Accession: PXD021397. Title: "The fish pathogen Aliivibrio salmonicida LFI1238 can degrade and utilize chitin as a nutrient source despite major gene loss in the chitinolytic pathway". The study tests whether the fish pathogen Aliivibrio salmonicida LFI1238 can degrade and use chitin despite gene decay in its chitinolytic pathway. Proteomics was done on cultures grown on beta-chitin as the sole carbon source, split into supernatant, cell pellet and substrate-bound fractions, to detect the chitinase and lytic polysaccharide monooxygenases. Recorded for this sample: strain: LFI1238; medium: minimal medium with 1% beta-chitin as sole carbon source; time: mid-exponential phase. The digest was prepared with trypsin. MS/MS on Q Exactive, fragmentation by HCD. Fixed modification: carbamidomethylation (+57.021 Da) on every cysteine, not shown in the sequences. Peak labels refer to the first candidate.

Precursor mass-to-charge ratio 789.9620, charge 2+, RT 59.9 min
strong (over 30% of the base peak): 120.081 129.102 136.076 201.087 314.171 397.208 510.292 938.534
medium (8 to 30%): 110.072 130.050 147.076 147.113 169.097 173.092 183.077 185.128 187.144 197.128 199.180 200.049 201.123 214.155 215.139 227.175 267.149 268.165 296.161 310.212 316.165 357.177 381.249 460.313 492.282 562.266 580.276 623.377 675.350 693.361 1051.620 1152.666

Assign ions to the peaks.
120.081 -> imm F; 129.102 -> y1-H2O; 136.076 -> imm Y; 147.113 -> y1; 169.097 -> internal-PA; 173.092 -> a2; 183.077 -> b2-H2O; 185.128 -> internal-AL; 187.144 -> internal-LT-CO; 197.128 -> internal-LT-H2O; 199.180 -> internal-LL-CO; 201.087 -> b2; 215.139 -> internal-LT; 227.175 -> internal-LL; 296.161 -> b3-H2O; 314.171 -> b3; 316.165 -> internal-PAF; 460.313 -> y4; 510.292 -> b5-H2O; 580.276 -> internal-PAFYT; 623.377 -> y5; 693.361 -> internal-PAFYTI; 938.534 -> y8; 1051.620 -> y9; 1152.666 -> y10

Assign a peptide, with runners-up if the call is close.
EALLTLPAFYTIVK
Match confidence: very high, 99%

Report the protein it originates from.
Outer membrane protein (VSAL_I1222, B6EJP2), residues 461 to 474.